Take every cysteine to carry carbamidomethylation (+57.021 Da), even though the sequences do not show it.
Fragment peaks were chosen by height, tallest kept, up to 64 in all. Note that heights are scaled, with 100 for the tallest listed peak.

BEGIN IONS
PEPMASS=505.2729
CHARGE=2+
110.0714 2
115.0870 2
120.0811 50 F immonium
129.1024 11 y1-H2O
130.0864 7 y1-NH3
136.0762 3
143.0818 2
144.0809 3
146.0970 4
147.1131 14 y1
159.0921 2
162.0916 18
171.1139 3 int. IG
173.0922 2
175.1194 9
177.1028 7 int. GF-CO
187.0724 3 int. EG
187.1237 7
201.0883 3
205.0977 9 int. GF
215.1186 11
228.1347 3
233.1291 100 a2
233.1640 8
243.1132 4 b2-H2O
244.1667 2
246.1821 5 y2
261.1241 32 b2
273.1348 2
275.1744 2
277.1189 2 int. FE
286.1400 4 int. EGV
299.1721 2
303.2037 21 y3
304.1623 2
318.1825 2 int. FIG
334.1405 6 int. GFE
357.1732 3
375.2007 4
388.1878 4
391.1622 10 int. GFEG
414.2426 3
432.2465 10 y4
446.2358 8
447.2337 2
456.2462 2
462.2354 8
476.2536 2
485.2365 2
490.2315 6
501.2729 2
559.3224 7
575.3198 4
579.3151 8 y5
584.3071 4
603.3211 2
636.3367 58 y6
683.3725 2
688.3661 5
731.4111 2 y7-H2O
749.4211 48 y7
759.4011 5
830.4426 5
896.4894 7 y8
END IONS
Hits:
#1 (ac)-AFIGFEGVK	more likely than not
Precursor neutral mass: 1008.531 Da

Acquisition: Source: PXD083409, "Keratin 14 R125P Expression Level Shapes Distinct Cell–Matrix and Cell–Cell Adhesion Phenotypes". Species of origin: Homo sapiens. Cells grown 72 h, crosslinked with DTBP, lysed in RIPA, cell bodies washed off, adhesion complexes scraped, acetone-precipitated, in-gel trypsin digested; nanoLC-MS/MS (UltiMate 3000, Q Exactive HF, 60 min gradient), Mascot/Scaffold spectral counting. The sample was digested using trypsin. Acquired on Q Exactive HF.